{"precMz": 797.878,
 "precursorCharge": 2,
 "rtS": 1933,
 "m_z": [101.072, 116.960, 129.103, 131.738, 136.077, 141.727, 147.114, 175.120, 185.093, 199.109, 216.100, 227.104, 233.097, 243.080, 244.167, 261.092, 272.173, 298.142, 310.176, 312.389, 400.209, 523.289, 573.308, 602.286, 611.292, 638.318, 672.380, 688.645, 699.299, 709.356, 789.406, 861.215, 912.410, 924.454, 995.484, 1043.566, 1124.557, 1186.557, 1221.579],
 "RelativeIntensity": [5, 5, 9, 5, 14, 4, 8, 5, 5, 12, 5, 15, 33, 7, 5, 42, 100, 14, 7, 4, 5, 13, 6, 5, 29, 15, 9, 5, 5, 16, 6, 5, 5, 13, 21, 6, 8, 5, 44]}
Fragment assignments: 101.072 immonium Q | 129.103 y1-H2O+ | 136.077 immonium Y | 147.114 y1+ | 199.109 PE-CO internal | 216.100 SQ internal | 227.104 PE internal | 233.097 a2+ | 243.080 b2-H2O+ | 261.092 b2+ | 298.142 PEA internal | 310.176 y2+ | 523.289 y5+ | 602.286 y12-H2O++ | 611.292 y12++ | 638.318 y6+ | 709.356 y7+ | 924.454 y9+ | 995.484 y10+ | 1221.579 y12+
Assignment: EMIPEASQAN[Deamidated]GGVYK
Certainty: very strong, 99%
Competing matches: none
Bonds covered: 9 of 14
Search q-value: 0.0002
Measured neutral mass: 1593.741 Da
Order taken from the database: E1-M2, P4-E5, S7-Q8, G11-V13

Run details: Organism(s): Saccharomyces cerevisiae. The sample: material: mitochondria; genotype: wild type; method: Orbitrap Exploris 480, DDA positive mode. The proteins were cleaved with trypsin. For these spectra the fragmentation method was HCD.